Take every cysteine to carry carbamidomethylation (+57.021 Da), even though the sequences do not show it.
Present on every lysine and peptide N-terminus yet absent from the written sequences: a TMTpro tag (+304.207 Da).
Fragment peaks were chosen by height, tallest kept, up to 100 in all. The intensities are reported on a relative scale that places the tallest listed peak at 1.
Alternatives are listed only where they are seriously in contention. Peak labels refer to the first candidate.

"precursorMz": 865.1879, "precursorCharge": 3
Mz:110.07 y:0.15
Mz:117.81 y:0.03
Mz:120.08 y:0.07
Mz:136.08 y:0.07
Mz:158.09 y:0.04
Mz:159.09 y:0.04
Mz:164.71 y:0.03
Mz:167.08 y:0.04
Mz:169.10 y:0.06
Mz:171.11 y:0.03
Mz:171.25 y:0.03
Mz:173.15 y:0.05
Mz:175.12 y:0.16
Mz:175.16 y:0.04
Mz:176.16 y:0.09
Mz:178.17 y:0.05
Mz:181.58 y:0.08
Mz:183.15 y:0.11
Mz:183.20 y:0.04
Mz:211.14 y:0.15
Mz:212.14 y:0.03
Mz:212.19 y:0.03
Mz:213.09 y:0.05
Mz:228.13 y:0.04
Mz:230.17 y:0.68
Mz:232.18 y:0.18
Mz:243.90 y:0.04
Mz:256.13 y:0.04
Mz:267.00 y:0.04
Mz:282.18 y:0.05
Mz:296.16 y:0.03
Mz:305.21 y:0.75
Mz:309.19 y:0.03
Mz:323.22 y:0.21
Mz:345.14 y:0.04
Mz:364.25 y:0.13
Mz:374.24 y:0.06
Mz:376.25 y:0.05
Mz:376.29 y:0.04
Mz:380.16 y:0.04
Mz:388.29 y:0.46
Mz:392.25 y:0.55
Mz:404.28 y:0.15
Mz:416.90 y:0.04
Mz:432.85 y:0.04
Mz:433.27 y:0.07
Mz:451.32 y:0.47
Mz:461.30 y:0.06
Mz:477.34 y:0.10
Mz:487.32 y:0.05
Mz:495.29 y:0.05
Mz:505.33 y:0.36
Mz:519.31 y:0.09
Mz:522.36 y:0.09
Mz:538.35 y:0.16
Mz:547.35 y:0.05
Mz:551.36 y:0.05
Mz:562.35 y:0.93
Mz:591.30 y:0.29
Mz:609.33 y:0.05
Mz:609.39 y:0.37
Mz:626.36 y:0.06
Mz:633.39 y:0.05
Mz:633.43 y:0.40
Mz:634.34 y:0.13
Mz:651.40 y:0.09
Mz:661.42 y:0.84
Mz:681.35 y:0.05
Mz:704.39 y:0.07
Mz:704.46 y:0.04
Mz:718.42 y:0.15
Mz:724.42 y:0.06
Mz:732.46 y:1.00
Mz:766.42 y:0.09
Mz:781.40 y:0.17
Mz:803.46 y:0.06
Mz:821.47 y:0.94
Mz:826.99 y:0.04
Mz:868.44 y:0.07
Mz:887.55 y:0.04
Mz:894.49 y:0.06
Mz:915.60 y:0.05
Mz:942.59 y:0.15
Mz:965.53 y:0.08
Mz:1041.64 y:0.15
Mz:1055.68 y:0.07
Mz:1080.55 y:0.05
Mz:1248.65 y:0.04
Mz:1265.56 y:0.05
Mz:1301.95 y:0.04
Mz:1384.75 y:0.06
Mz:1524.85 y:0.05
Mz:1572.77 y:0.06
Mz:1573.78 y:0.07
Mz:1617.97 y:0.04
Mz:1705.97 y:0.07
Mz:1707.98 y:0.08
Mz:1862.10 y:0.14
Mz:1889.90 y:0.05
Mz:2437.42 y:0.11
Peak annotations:
451.32,y1 +K
538.35,y2 +S
609.39,y3 +A
724.42,y4 +D
821.47,y5 +P
1862.10,y12
392.25,b1 +S
505.33,b2 +L
562.35,b3 +G
661.42,b4 +V
732.46,b5 +A
942.59,b7 +PL
1055.68,b8 +L
803.46,y5-H2O
487.32,b2-H2O
364.25,a1
477.34,a2
633.43,a4
704.46,a5
169.10,int. AP
171.11,int. LG
183.15,int. PL-CO
211.14,int. PL
213.09,int. PD
228.13,int. GVA
282.18,int. APL
495.29,int. PLLGN
547.35,int. NK
609.33,int. PLLGNN
718.42,int. GNNK
305.21,tag ion
Assignment: SLGVAPLLGNNKPDASK - 99%
Modified residues: only the fixed ones; Molecular formula: C97[13C]21H200N24[15N]6O33; Calculated monoisotopic mass: 2592.5421 Da; Mass error: -0.1 ppm; Intensity explained: 59%; Backbone bonds with an ion: 12 of 16; From protein: Transport and Golgi organization protein 1 homolog (Mia3, Q8BI84); Location: 559-575; Species: Mus musculus; Neutral mass: 2592.542 Da; Order not fixed by the main ion series: P6-L7, G9-K12

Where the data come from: The sample analysed here came from Mus musculus. Proteolytic enzyme: trypsin. Mass spectrometer used: Orbitrap Fusion Lumos.